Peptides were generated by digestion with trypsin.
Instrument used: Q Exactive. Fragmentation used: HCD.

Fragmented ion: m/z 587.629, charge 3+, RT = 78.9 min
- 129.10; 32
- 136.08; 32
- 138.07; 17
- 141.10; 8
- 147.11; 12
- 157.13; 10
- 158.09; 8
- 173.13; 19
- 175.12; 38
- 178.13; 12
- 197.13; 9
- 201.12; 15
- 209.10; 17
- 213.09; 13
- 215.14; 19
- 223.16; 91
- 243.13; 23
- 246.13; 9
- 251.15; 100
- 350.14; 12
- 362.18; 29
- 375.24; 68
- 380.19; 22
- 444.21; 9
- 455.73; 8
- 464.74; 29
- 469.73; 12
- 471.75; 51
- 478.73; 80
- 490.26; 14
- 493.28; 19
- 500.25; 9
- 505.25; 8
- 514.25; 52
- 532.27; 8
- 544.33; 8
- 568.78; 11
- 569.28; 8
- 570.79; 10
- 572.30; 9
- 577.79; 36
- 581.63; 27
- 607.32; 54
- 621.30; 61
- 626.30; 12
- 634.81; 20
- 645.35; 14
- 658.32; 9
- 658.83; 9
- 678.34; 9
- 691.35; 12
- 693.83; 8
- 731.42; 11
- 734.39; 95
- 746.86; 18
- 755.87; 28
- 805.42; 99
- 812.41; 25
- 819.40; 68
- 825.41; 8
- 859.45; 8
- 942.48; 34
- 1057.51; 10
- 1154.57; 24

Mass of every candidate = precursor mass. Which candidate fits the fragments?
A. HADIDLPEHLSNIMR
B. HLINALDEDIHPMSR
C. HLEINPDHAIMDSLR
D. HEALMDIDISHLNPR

Option: C; peptide: HLEINPDHAIMDSLR. The counts of b and y ions that match are 4 for A, 4 for B, 24 for C and 2 for D.

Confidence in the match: 99%
Peak annotations:
- 158.09: y1-NH3
- 173.13: internal-SL-CO
- 175.12: y1
- 201.12: internal-SL
- 209.10: internal-HA
- 213.09: internal-PD
- 215.14: internal-LE-CO
- 223.16: a2
- 243.13: internal-LE
- 251.15: b2
- 350.14: internal-PDH
- 362.18: b3-H2O
- 375.24: y3
- 380.19: b3
- 469.73: b8-H2O^2
- 471.75: y8^2
- 478.73: b8^2
- 490.26: y4
- 493.28: b4
- 505.25: b9-H2O^2
- 514.25: b9^2
- 568.78: y10-H2O^2
- 569.28: y10-NH3^2
- 570.79: b10^2
- 577.79: y10^2
- 581.63: p-H2O^3
- 607.32: b5
- 621.30: y5
- 626.30: y11-NH3^2
- 634.81: y11^2
- 691.35: y12^2
- 693.83: b12^2
- 734.39: y6
- 746.86: y13-H2O^2
- 755.87: y13^2
- 805.42: y7
- 812.41: y14^2
- 819.40: b7
- 942.48: y8
- 1057.51: y9
- 1154.57: y10